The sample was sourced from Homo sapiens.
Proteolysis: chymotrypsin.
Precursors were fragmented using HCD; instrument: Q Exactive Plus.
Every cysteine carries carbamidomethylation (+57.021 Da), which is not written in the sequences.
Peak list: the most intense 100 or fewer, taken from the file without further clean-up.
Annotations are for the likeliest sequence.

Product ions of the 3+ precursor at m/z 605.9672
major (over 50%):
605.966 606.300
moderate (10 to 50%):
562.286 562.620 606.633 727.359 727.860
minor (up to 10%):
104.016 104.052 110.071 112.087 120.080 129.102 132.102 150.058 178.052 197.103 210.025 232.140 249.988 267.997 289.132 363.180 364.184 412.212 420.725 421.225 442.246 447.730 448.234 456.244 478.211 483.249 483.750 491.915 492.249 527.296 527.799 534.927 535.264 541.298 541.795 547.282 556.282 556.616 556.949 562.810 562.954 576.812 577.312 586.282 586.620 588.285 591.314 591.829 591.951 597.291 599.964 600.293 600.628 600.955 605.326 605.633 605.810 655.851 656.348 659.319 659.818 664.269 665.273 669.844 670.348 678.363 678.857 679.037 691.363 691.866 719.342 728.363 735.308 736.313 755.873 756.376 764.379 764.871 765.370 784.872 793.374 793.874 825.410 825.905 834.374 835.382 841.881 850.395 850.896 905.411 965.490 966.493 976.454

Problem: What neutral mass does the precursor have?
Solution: 1814.880 Da, calculated as (m/z − 1.00728) × 3.

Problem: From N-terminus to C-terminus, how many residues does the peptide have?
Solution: 17 residues long.

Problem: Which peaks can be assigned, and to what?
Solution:
y(1) +M 150.058
y(3) +GR 363.180
y(4) +D 478.211
y(6) +GE 664.269
y(7) +A 735.308
y(8) +V 834.374
y(9) +A 905.411
y(10) +A 976.454
y(13)++ +NAR 659.319
y(14)+++ +R 491.915
y(15)+++ +E 534.927
b(7)++ 420.725
b(8)++ +A 456.244
b(10)++ +AV 541.298
b(11)++ +A 576.812
b(13)++ +GE 669.844
b(14)++ +D 727.359
b(15)++ +G 755.873
y(2)-NH3 289.132
y(15)-NH3++ 793.374
y(16)-NH3++ 850.395
b(7)-NH3++ 412.212
b(8)-NH3++ 447.730
b(9)-NH3 965.490
b(9)-NH3++ 483.249
b(16)-NH3++ 825.410
precursor-H2O+++ 599.964
precursor-NH3+++ 600.293
precursor+++ 605.966
M immonium 104.052
R-NH3 immonium 112.087
y(3) 13C 364.184
b(7)++ 13C 421.225
b(8)-NH3++ 13C 448.234
b(9)-NH3++ 13C 483.750
y(14)+++ 13C 492.249
y(15)+++ 13C 535.264
b(10)++ 13C 541.795
b(11)++ 13C 577.312
precursor-NH3+++ 13C 600.628
precursor+++ 13C 606.300
precursor+++ 13C2 606.633
y(13)++ 13C 659.818
y(6) 13C 665.273
b(13)++ 13C 670.348
b(14)++ 13C 727.860
b(14)++ 13C2 728.363
y(7) 13C 736.313
b(15)++ 13C 756.376
y(15)-NH3++ 13C 793.874
b(16)-NH3++ 13C 825.905
y(8) 13C 835.382
y(16)-NH3++ 13C 850.896
b(9)-NH3 13C 966.493

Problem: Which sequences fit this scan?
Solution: VNERNARAAVAGEDGRM
Chance of being right: 99%
Alternative assignments: nothing close